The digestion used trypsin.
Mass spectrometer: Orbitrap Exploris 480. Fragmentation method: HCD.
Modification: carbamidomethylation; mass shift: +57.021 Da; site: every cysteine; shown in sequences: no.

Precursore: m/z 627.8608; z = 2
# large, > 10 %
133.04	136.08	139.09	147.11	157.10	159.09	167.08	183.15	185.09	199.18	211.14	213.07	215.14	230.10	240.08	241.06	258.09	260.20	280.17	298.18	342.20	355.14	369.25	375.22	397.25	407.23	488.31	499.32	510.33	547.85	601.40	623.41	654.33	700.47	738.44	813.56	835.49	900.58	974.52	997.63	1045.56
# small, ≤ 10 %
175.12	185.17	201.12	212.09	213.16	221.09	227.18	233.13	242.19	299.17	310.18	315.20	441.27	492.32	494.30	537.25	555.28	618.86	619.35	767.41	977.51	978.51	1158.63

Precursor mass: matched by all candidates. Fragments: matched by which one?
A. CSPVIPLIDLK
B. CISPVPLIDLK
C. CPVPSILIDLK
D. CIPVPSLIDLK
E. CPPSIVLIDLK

CPPSIVLIDLK, listed as E.

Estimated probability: 99%
Peaks accounted for: 147.11: y1 +K | 260.20: y2 +L | 375.22: y3 +D | 488.31: y4 +I | 601.40: y5 +L | 700.47: y6 +V | 900.58: y8 +SI | 997.63: y9 +P | 499.32: y9++ | 547.85: y10++ +P | 258.09: b2 +CP | 355.14: b3 +P | 654.33: b6 +SIV | 767.41: b7 +L | 242.19: y2-H2O | 240.08: b2-H2O | 537.25: b5-H2O | 977.51: b9-H2O | 133.04: a1 | 230.10: a2 | 618.86: prec-H2O++ | 619.35: prec-NH3++ | 157.10: PS-CO internal | 167.08: PS-H2O internal | 185.09: PS internal | 185.17: IV-CO internal | 199.18: LI-CO internal | 201.12: SI internal | 213.16: IV internal | 227.18: LI internal | 280.17: PSI-H2O internal | 298.18: PSI internal | 342.20: LID internal | 441.27: VLID internal | 494.30: PPSIV internal | 510.33: PSIVL internal | 623.41: PSIVLI internal | 978.51: b9-H2O 13C